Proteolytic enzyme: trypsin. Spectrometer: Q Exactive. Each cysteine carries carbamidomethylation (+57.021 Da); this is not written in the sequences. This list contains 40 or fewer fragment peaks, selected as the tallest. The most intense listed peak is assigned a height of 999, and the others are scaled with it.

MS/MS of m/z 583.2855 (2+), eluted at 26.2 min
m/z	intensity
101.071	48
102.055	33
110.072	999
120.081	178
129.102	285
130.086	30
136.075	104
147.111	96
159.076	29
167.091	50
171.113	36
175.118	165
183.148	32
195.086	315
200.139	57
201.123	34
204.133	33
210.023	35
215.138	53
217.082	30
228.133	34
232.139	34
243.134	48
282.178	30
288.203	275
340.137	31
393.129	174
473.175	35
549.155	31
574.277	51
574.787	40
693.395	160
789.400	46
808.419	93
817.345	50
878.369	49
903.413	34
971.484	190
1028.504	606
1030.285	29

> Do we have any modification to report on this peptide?
Negative.

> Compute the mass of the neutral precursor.
1164.556 Da, found by subtracting 1.00728 from the m/z and multiplying the difference by 2.

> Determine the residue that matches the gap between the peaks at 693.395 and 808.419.
They sit 115.024 apart, and that matches aspartate (D) (residue mass 115.027).

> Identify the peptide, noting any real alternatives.
HGYDYIEIR
Confidence in the match: very strong, 99%
Competing matches: n/a

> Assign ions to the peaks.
[(175.118, "y1"), (288.203, "y2"), (693.395, "y5"), (808.419, "y6"), (971.484, "y7"), (1028.504, "y8"), (195.086, "b2"), (473.175, "b4"), (878.369, "b7"), (340.137, "b3-18"), (167.091, "a2"), (574.277, "parent-18^2"), (215.138, "IE-28 internal"), (243.134, "IE internal"), (102.055, "immonium E"), (110.072, "immonium H"), (136.075, "immonium Y")]

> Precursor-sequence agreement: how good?
The computed m/z is 583.2855; the error is therefore +0.1 ppm.

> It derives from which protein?
Inosose isomerase (iolI, P42419), residues 26 to 34.

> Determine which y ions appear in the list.
y1, y2, y5, y6, y7 and y8.

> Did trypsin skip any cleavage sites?
No, none.